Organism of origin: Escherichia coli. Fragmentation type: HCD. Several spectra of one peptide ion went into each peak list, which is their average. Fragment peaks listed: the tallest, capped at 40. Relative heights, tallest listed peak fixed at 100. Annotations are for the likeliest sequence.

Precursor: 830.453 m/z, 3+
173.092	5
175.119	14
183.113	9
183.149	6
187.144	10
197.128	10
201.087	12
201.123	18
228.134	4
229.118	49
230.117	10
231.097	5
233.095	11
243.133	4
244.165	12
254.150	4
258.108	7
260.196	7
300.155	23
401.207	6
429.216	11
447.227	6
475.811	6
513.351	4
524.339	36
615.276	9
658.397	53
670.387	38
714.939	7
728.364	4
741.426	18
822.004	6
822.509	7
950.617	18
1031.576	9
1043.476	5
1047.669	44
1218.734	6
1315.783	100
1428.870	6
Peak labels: 1315.783 is y12 | 658.397 is y12++ | 229.118 is b2 | 1047.669 is y9 | 524.339 is y9++ | 300.155 is b3 | 201.123 is a2 | 950.617 is y8 | 244.165 is y2 | 201.087 is internal-AE | 233.095 is internal-TM | 230.117 is b2 13C | 714.939 is y13++ | 822.509 is y15++ 13C | 258.108 is internal-AEG | 1218.734 is y11 | 1428.870 is y13 | 475.811 is y8++ | 822.004 is y15++ | 447.227 is internal-TMLT | 173.092 is internal-AE-CO | 1043.476 is b10-H2O | 231.097 is internal-ET | 228.134 is internal-NL | 513.351 is y4
Best candidate: LDAEGETMLTIPGNPPNLLRLPK (0.99)
Mods: none; Order not fixed by the main ion series: L1-D2, E4-M8, L9-T10, G13-N14, P16-L19, R20-L21, P22-K23